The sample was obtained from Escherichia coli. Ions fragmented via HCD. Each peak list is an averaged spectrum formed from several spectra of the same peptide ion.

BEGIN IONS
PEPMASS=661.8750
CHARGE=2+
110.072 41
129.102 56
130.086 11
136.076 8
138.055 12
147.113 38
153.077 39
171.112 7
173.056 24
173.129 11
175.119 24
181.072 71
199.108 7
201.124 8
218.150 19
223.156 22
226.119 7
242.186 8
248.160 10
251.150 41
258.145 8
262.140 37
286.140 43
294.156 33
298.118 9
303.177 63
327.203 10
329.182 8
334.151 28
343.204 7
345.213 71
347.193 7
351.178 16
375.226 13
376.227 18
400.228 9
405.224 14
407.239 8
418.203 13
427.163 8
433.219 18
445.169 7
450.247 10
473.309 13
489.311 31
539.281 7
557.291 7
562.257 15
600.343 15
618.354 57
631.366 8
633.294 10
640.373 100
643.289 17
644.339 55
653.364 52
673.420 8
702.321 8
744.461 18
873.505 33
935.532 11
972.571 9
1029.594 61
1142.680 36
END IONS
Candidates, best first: {"[+43.0058]-HLGVEASLKPTK": 0.99}
PTMs: carbamylation on the N-terminus; Theoretical neutral mass: 1321.7354 Da; Matched intensity: 46%; Cleavages seen: 10 of 11; Residues whose order the peaks leave open: S7-L8
Peak labels: 345.213 = y3+, 181.072 = b1+, 1029.594 = y10+, 129.102 = y1-H2O+, 653.364 = p-NH3++, 286.140 = int GVE, 110.072 = Imm-H, 153.077 = a1+, 147.113 = y1+, 1142.680 = y11+, 294.156 = b2+, 873.505 = y8+, 744.461 = y7+, 351.178 = b3+, 473.309 = y4+, 130.086 = y1-NH3+, 248.160 = y2+, 450.247 = b4+, 327.203 = y3-H2O+, 972.571 = y9+, 673.420 = y6+